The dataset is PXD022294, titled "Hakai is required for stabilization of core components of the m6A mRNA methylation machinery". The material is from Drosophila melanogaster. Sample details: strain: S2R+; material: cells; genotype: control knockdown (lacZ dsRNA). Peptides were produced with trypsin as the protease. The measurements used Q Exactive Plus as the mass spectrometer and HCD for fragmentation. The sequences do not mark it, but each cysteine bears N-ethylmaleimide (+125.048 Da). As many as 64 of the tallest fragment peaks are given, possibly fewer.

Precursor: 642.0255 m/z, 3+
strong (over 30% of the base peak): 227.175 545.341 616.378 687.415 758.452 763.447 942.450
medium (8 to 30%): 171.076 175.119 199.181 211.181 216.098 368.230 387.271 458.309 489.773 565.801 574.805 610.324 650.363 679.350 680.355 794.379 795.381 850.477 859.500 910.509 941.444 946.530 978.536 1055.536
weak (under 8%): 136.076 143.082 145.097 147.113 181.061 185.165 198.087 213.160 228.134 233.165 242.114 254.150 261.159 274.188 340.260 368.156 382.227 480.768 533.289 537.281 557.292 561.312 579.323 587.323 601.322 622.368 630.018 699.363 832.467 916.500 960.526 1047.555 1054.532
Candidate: GTLQHLISQSTAAASAIVR
ID confidence: confident
Other candidates: none
Monoisotopic mass: 1923.0538 Da
Explained intensity: 69%
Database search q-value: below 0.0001
From protein: Helicase POLQ-like (mus301, Q9VSE2)
Protein's organism: Drosophila melanogaster
Measured neutral mass: 1923.055 Da
Ions assigned: 143.082 [internal AA], 175.119 [y1], 185.165 [internal IV-CO], 198.087 [internal SQ-H2O], 199.181 [internal LI-CO], 213.160 [internal IV], 216.098 [internal SQ], 227.175 [internal LI], 254.150 [b3-H2O], 274.188 [y2], 382.227 [b7 2+], 387.271 [y3], 458.309 [y4], 480.768 [b9-H2O 2+], 489.773 [b9 2+], 533.289 [b10 2+], 537.281 [b5], 545.341 [y5], 574.805 [b11-H2O 2+], 610.324 [b12-H2O 2+], 616.378 [y6], 622.368 [a6], 650.363 [b6], 687.415 [y7], 758.452 [y8], 763.447 [b7], 832.467 [b8-H2O], 850.477 [b8], 859.500 [y9], 946.530 [y10], 960.526 [b9-H2O], 978.536 [b9], 1047.555 [b10-H2O]